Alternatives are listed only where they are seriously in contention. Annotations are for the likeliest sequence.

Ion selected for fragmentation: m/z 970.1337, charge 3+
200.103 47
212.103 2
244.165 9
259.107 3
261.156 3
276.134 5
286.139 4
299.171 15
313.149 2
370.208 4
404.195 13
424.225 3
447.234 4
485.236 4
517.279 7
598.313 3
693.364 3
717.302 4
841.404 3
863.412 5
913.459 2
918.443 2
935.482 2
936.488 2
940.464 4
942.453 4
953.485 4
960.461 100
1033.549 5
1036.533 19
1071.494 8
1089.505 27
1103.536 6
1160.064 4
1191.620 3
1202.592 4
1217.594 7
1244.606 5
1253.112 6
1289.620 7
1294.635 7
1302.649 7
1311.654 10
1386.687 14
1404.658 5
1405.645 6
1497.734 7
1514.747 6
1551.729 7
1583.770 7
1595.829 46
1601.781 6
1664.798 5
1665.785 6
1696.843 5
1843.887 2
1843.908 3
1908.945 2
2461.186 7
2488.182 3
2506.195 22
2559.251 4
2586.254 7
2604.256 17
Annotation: no ion series assigned
Interpretation: none found
Observed mass: 2907.379 Da

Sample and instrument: Organism: Nematostella vectensis. Digestion was done with trypsin. Acquisition was done on Q Exactive. Note that fragments of known charge are reported as if singly charged.